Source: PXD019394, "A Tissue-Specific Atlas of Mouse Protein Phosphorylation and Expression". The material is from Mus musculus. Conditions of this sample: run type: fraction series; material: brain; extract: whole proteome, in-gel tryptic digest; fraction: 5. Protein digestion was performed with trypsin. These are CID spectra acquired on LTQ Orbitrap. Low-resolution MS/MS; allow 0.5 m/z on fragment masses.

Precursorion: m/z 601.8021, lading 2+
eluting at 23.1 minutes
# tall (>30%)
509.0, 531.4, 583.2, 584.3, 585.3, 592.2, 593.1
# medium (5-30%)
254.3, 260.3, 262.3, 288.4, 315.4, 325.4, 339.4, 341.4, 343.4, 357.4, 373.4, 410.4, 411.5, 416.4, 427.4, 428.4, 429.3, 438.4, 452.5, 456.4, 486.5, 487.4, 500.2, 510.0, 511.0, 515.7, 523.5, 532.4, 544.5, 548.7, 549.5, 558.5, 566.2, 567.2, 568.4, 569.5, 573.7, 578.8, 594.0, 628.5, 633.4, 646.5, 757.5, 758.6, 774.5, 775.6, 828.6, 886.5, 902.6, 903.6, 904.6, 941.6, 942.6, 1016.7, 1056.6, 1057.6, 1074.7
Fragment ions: y2 +DK (262.3), y4 +RI (531.4), y5 +D (646.5), y6 +Q (774.5), y7 +E (903.6), y7 2+ (452.5), y8 +I (1016.7), y8 2+ (509.0), b4 (429.3), b7 +QDR (828.6), b8 +I (941.6), b9 +D (1056.6), y3-H2O (357.4), y5-H2O (628.5), y7-NH3 (886.5), prec-H2O 2+ (593.1), y4 isotope (532.4), y6 isotope (775.6), y7 isotope (904.6), b9 isotope (1057.6)
Sequence: GEIEQDRIDK (confident)
Modifications: none
Formula: C49H83N15O20
Calculated monoisotopic mass: 1201.5939 Da
Cleavages seen: 8 of 9
Protein match: Calcium-transporting ATPase (Atp2b2, D5L240)
Location: 771-780
Protein's organism: Mus musculus